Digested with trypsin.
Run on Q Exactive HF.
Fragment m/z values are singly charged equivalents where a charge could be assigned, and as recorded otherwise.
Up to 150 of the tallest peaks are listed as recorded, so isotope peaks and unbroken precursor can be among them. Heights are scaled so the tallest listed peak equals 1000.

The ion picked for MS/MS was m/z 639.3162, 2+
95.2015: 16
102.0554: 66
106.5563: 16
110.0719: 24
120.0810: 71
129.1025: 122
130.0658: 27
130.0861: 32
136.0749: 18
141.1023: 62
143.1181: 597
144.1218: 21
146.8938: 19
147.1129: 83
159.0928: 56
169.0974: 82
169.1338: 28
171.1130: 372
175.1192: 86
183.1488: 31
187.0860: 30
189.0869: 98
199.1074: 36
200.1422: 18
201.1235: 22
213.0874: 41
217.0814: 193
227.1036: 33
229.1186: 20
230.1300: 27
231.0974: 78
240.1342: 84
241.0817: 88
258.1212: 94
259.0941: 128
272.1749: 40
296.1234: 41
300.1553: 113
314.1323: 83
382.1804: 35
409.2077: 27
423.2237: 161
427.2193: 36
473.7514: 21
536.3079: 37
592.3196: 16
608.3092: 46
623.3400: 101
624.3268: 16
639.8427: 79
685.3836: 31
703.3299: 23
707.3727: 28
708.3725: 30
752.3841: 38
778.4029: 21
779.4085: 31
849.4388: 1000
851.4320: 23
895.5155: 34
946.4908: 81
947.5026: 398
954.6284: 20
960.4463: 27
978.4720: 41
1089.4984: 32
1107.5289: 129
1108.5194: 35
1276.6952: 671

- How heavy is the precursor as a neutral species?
  The neutral mass is 1276.618 Da, from (m/z − 1.00728) × 2.

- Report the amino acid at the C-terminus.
  Lysine, K.

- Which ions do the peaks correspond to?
  y1+ = 147.1129, y3+ = 423.2237, y4+ = 536.3079, y5+ = 623.3400, y6+ = 752.3841, y7+ = 849.4388, y8+ = 978.4720, y9+ = 1107.5289, b2+ = 171.1130, b3+ = 300.1553, y1-H2O+ = 129.1025, y1-NH3+ = 130.0861, a2+ = 143.1181, int(ES-CO) = 189.0869, int(EP-CO) = 199.1074, int(SI) = 201.1235, int(ES) = 217.0814, int(EP) = 227.1036, int(VE) = 229.1186, int(EE-CO) = 231.0974, int(EE-H2O) = 241.0817, int(EE) = 259.0941, int(PES-H2O) = 296.1234, int(PES) = 314.1323, int(PESI) = 427.2193, int(PESIFE) = 703.3299, imm E = 102.0554, imm F = 120.0810, a2+ isotope = 144.1218

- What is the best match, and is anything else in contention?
  AVEEPESIFEK (confidence 0.99)

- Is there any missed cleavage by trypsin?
  None.

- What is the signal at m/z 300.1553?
  Ion b3+ is the peak at m/z 300.1553: the first 3 residues (AVE), charge 1+.

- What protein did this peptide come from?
  Dipeptidyl-peptidase V (BJF96_g4784, A0AA44WI69), residues 397 to 407 (other genes whose proteins hold it: 1).